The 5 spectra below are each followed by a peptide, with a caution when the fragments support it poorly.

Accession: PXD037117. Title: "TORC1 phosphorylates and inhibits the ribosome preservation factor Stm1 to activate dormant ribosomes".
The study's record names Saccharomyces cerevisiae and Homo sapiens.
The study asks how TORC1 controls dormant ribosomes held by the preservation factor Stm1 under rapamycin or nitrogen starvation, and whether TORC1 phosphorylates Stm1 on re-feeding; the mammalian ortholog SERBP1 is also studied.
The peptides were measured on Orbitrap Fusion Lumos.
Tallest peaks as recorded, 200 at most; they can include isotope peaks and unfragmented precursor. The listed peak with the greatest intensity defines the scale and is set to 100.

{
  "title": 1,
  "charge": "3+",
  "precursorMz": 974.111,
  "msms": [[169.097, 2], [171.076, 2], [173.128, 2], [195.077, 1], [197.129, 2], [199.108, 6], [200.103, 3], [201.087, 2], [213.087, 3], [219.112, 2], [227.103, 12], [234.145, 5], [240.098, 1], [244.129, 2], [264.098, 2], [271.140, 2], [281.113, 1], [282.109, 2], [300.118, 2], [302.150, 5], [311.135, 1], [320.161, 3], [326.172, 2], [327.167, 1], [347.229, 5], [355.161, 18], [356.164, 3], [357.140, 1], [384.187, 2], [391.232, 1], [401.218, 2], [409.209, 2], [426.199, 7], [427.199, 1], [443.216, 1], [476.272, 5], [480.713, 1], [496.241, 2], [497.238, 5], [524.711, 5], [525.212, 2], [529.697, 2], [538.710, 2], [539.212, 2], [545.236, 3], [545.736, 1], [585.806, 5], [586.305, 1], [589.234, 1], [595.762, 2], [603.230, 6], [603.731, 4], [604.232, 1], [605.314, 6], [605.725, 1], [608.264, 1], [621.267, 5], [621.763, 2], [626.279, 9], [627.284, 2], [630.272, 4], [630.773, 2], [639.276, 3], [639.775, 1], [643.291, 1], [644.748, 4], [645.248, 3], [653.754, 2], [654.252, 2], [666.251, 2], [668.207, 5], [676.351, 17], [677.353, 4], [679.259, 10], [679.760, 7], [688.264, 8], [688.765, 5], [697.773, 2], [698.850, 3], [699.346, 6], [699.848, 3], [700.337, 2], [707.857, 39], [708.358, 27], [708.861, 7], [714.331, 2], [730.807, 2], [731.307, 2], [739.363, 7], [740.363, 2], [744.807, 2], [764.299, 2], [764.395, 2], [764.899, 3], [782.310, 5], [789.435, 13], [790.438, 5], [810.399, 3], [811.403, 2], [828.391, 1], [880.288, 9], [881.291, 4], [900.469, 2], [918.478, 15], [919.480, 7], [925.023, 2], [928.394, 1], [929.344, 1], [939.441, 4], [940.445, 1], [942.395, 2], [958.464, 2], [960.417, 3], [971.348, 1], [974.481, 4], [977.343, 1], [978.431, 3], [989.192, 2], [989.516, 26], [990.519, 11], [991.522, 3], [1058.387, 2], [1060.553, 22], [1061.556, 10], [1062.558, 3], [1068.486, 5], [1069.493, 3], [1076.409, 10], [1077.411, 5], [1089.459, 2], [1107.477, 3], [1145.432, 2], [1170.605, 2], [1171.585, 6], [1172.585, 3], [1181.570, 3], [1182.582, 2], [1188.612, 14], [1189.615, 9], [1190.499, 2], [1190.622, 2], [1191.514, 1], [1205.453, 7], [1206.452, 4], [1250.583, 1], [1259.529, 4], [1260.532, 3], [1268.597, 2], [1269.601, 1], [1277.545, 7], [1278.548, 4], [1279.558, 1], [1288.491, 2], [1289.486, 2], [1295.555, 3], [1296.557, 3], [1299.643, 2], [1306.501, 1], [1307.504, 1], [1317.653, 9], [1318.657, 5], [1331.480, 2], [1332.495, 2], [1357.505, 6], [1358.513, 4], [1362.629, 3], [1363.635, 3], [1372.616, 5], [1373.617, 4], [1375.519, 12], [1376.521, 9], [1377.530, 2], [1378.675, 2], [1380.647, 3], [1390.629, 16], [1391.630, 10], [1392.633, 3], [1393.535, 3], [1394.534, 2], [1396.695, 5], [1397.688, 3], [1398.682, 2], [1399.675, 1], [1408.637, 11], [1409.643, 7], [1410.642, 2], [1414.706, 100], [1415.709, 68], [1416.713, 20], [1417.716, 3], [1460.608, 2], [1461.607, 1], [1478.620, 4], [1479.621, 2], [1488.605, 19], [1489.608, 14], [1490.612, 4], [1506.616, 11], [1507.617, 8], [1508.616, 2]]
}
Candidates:
1. FSS[Phospho]EHPDPVETSIPEQAAEIAEELSK (confidence 0.55)
2. FS[Phospho]SEHPDPVETSIPEQAAEIAEELSK (confidence 0.45)
The site of the modification is ambiguous.
Peak assignments (first sequence): 234.145: y2 +SK, 347.229: y3 +L, 476.272: y4 +E, 605.314: y5 +E, 676.351: y6 +A, 789.435: y7 +I, 918.478: y8 +E, 989.516: y9 +A, 1060.553: y10 +A, 1188.612: y11 +Q, 1317.653: y12 +E, 1414.706: y13 +P, 707.857: y13++, 764.395: y14++ +I, 668.207: b5, 880.288: b7 +PD, 977.343: b8 +P, 1076.409: b9 +V, 538.710: b9++, 1205.453: b10 +E, 603.230: b10++, 1306.501: b11 +T, 653.754: b11++, 1393.535: b12 +S, 1506.616: b13 +I, 900.469: y8-H2O, 1170.605: y11-H2O, 1171.585: y11-NH3, 585.806: y11-H2O++, 1299.643: y12-H2O, 1396.695: y13-H2O, 698.850: y13-H2O++, 699.346: y13-NH3++, 782.310: b7-H3PO4, 978.431: b9-H3PO4, 1107.477: b10-H3PO4, 1288.491: b11-H2O, 644.748: b11-H2O++, 1295.555: b12-H3PO4, 1375.519: b12-H2O, 688.264: b12-H2O++, 1408.637: b13-H3PO4, 1488.605: b13-H2O, 744.807: b13-H2O++, 1478.620: a13, 197.129: PV internal, 199.108: PE-CO internal, 200.103: QA internal, 201.087: AE internal, 213.087: PD internal, 227.103: PE internal, 271.140: QAA internal, 326.172: PVE internal, 355.161: PEQ internal, 409.209: PDPV internal, 426.199: PEQA internal, 443.216: EIAE internal, 497.238: PEQAA internal, 626.279: PEQAAE internal, 356.164: PEQ internal iso1, 427.199: PEQA internal iso1, 539.212: b9++ iso1, 586.305: y11-H2O++ iso1, 603.731: b10++ iso1, 604.232: b10++ iso2, 627.284: PEQAAE internal iso1, 645.248: b11-H2O++ iso1, 654.252: b11++ iso1, 677.353: y6 iso1, 688.765: b12-H2O++ iso1, 699.848: y13-NH3++ iso1, 708.358: y13++ iso1, 708.861: y13++ iso2, 764.899: y14++ iso1, 790.438: y7 iso1, 881.291: b7 iso1, 919.480: y8 iso1, 990.519: y9 iso1, 991.522: y9 iso2, 1061.556: y10 iso1, 1062.558: y10 iso2, 1077.411: b9 iso1, 1172.585: y11-NH3 iso1, 1189.615: y11 iso1, 1190.622: y11 iso2, 1206.452: b10 iso1, 1289.486: b11-H2O iso1, 1296.557: b12-H3PO4 iso1, 1307.504: b11 iso1, 1318.657: y12 iso1, 1376.521: b12-H2O iso1, 1377.530: b12-H2O iso2, 1394.534: b12 iso1, 1397.688: y13-H2O iso1, 1398.682: y13-H2O iso2, 1399.675: y13-H2O iso3, 1409.643: b13-H3PO4 iso1, 1410.642: b13-H3PO4 iso2, 1415.709: y13 iso1, 1416.713: y13 iso2, 1417.716: y13 iso3, 1479.621: a13 iso1, 1489.608: b13-H2O iso1, 1490.612: b13-H2O iso2, 1507.617: b13 iso1, 1508.616: b13 iso2

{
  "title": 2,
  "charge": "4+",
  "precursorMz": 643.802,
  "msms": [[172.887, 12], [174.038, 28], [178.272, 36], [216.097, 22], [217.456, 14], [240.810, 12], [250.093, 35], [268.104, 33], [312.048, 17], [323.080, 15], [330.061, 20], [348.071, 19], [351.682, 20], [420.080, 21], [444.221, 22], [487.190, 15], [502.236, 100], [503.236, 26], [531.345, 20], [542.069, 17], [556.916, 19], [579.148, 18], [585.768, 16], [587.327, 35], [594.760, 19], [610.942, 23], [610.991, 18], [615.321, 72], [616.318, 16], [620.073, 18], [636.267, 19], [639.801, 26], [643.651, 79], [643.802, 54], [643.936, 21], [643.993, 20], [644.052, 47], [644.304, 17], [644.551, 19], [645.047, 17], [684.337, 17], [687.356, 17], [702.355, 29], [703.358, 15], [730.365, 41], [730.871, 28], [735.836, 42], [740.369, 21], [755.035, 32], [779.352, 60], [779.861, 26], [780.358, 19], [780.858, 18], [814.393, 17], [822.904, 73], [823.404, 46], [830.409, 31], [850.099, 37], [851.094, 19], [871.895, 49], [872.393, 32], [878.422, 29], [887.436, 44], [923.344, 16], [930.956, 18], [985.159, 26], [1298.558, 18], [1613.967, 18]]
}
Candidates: no reliable match

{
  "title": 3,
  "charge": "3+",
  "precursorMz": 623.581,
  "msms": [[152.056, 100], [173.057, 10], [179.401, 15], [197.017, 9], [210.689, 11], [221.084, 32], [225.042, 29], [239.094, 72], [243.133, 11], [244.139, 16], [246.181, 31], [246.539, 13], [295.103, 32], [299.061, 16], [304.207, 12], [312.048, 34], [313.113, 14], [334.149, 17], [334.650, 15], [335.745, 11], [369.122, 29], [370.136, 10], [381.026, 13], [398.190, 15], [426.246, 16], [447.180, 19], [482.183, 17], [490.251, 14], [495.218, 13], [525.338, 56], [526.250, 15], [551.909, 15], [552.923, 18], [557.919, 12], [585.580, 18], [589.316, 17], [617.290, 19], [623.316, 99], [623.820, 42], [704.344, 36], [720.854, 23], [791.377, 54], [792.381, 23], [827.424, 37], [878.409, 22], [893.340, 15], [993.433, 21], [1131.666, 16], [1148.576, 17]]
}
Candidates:
1. RSS[Phospho]IGS[Phospho]QDSSDVEDVK (confidence 0.75)
2. RS[Phospho]SIGS[Phospho]QDSSDVEDVK (confidence 0.20)
The site of the modification is ambiguous.
Peak assignments (first sequence): 246.181: y2 +VK, 490.251: y4 +ED, 589.316: y5 +V, 704.344: y6 +D, 791.377: y7 +S, 878.409: y8 +S, 993.433: y9 +D, 244.139: b2 +RS, 426.246: b4-H3PO4, 893.340: b8-H3PO4, 447.180: b8-H3PO4++, 792.381: y7 iso1

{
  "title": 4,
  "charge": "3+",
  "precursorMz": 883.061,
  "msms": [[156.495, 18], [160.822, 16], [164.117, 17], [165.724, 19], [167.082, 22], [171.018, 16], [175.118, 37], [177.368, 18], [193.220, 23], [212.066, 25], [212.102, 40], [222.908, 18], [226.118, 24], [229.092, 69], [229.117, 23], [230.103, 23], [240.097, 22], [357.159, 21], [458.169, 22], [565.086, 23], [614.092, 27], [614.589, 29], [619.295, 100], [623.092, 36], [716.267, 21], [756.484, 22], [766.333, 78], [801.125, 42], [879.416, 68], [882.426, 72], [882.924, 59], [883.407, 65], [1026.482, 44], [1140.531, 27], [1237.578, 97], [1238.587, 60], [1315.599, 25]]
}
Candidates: no reliable match

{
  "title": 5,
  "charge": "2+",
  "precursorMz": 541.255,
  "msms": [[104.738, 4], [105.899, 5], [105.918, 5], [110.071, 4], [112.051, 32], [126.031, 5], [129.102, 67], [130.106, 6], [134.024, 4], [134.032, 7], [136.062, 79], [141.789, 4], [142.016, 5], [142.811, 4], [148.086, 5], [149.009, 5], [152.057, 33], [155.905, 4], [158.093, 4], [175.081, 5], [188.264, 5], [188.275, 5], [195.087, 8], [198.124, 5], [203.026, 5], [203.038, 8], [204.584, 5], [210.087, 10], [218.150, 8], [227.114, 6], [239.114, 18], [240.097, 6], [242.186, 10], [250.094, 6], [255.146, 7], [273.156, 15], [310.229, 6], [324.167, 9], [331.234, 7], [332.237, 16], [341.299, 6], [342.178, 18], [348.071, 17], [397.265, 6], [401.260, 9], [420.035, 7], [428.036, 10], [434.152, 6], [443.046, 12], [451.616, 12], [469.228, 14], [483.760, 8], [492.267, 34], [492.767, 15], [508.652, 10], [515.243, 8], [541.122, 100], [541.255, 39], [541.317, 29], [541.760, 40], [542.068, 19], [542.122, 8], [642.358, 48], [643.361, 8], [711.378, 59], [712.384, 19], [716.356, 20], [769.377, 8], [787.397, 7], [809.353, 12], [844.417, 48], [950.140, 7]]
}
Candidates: unknown